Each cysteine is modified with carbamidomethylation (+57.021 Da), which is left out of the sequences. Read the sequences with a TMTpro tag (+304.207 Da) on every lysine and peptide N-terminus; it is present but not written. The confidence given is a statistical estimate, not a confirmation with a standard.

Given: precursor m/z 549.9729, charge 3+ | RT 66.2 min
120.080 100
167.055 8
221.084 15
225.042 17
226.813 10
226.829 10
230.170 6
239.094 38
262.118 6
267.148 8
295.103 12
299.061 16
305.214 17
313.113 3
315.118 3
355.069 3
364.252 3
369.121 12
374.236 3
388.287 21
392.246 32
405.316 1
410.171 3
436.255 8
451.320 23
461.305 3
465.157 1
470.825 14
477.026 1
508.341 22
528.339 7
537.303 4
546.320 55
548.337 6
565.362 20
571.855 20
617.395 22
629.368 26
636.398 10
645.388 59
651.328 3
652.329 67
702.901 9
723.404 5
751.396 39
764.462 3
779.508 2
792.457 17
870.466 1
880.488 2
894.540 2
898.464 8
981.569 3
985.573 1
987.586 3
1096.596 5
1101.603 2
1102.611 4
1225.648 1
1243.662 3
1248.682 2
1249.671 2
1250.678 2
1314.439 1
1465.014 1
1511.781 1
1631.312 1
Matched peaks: y1 +K at 451.320, y2 +N at 565.362, y3 +A at 636.398, b1 +M at 436.255, b2 +T at 537.303, b3 +D at 652.329, b4 +V at 751.396, b5 +F at 898.464, y2-NH3 at 548.337, y5-NH3 at 880.488, a4 at 723.404, a5 at 870.466, imm(F) at 120.080, intact tag at 305.214
Likeliest peptide: MTDVFNANK
Match confidence: 0.99
Molecular formula: C60[13C]14H120N14[15N]4O21S | Calculated mass: 1646.8947 Da | Precursor mass error: +1.3 ppm | Matched intensity: 37% | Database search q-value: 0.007 | Measured neutral mass: 1646.897 Da | Residues whose order the peaks leave open: none

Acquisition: The digestion used trypsin. Run on Orbitrap Fusion Lumos.